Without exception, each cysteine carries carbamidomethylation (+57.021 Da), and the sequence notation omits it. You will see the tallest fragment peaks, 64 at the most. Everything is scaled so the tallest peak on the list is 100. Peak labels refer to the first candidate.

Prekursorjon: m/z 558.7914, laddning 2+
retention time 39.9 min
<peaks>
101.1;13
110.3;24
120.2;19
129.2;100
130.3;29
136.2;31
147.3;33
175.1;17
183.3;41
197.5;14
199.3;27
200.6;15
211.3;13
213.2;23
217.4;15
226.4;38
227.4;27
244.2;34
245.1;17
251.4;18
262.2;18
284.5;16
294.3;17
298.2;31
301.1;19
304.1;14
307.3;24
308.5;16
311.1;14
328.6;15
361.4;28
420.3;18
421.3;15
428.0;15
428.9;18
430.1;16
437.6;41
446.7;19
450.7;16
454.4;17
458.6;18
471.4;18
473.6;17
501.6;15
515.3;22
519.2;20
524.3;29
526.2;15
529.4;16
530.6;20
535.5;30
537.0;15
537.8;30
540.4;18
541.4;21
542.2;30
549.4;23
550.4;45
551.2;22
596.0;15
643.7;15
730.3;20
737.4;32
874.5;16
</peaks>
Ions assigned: {"147.3": "y1", "307.3": "y2", "420.3": "y3", "535.5": "y4", "437.6": "y7^2+", "244.2": "b2", "454.4": "b4", "129.2": "y1-H2O", "226.4": "b2-H2O"}
Likeliest peptide: KDPLQDICK (confidence 0.98)
PTMs: only the fixed ones
Molecular formula: C47H81N13O16S
Mass error: +3.4 ppm
Intensity explained: 23%
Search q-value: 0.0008
Source protein: Glucose 1,6-bisphosphate synthase (Pgm2l1, Q8CAA7)
Location: 229-237
Measured neutral mass: 1115.568 Da
Order not fixed by the main ion series: K1-D2, P3-L4

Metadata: The biological source of the sample is Mus musculus. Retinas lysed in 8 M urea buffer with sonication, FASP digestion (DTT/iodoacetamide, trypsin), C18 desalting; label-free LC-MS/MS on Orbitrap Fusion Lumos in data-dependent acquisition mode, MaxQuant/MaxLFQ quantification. Experimental condition: material: retina; genotype: RhoP23H/WT heterozygous; health: retinitis pigmentosa model (autosomal dominant). Cleavage enzyme: trypsin. Peptides were fragmented with HCD and the spectra were recorded on Orbitrap Fusion Lumos. Fragment m/z values are accurate only to about 0.5.